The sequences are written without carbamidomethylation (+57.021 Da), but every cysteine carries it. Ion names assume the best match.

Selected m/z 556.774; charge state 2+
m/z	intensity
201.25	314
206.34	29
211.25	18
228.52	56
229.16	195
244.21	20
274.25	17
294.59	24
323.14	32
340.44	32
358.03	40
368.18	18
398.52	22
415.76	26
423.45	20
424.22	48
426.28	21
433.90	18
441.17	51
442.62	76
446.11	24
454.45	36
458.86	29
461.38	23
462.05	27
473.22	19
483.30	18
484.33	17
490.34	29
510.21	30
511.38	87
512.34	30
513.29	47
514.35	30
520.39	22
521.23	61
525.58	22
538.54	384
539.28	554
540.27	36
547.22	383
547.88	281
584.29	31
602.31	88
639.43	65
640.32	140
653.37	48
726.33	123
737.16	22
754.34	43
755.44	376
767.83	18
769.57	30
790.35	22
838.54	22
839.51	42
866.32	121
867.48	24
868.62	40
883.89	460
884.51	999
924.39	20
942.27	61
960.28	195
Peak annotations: 201.25 a2; 229.16 b2; 323.14 y3; 473.22 b4; 511.38 y5; 512.34 y5 isotope; 547.88 p-H2O++; 584.29 b5-H2O; 602.31 b5; 640.32 y6; 755.44 y7; 790.35 b7; 884.51 y8; 960.28 b9
Interpretation: DIEDESTGLK[Label:13C(6)]
Assignment confidence: secure, 99%
Lower-ranked matches: none
PTMs: a heavy SILAC label on K10 | Chemical formula: C39[13C]6H75N11O21 | Bonds covered: 6 of 9 | Order taken from the database: D1-I2, S6-T7, G8-L9

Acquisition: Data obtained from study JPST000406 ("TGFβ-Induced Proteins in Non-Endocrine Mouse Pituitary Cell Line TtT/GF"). Species sampled: Mus musculus. The sample: strain: TtT/GF; material: cultured cells; silac mix: vehicle (light) and SB431542 TGFβ receptor I inhibitor (heavy); fraction: fraction 1. Digestion enzyme: trypsin. MS used: LTQ Orbitrap. Fragment masses are of low resolution, good to about 0.5 m/z.